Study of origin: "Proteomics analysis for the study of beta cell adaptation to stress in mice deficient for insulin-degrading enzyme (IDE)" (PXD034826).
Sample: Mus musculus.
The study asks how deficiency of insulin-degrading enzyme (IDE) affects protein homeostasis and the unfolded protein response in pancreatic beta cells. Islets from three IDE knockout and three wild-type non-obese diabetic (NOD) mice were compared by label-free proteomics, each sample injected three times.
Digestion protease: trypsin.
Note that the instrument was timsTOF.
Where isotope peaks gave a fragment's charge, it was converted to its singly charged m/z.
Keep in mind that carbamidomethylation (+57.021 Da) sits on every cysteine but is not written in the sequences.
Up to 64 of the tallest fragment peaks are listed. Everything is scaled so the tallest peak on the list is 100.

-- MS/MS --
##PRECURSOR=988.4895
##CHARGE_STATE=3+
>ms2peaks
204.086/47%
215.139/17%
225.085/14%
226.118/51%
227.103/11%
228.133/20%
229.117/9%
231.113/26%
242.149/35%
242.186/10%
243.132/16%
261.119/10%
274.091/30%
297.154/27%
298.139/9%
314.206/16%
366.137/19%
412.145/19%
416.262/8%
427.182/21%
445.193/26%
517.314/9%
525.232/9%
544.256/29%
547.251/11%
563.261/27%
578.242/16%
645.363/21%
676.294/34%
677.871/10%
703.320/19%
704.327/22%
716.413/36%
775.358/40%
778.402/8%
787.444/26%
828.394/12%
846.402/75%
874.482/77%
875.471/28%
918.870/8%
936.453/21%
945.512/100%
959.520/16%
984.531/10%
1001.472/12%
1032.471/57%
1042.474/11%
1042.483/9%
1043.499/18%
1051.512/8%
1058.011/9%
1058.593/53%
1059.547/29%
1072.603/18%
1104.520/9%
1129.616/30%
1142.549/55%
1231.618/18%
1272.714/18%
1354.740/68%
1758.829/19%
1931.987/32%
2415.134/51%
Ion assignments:
y(4) 416.262
y(5) 517.314
y(6) 645.363
y(7) 716.413
y(8) 787.444
y(9) 874.482
y(10) 945.512
y(11) 1058.593
y(12) 1129.616
y(14) 1354.740
y(14)^2+ 677.871
y(19) 1931.987
y(20)^2+ 1059.547
b(6) 547.251
b(7) 676.294
b(8) 775.358
b(9) 846.402
b(10) 1032.471
b(9)-18 828.394
int PQ 226.118
int EV 229.117
int AGL 242.149
int PQA 297.154
int PYTES 578.242
Matches:
- AGFEAAEVAWPYTESPQALASAAQTAGLR (almost certain, 99%)
Calculated mass: 2962.4461 Da | Mass error: +0.2 ppm | Bond coverage: 15 of 28 | From protein: Hydroxypyruvate isomerase (putative) (Hyi, Z4YKI7) | Position in protein: 30-58 | Taxon: Mus musculus | Precursor neutral mass: 2962.447 Da | Residues the ladder does not order: A1-A6, P11-S15, P16-Q17, A26-R29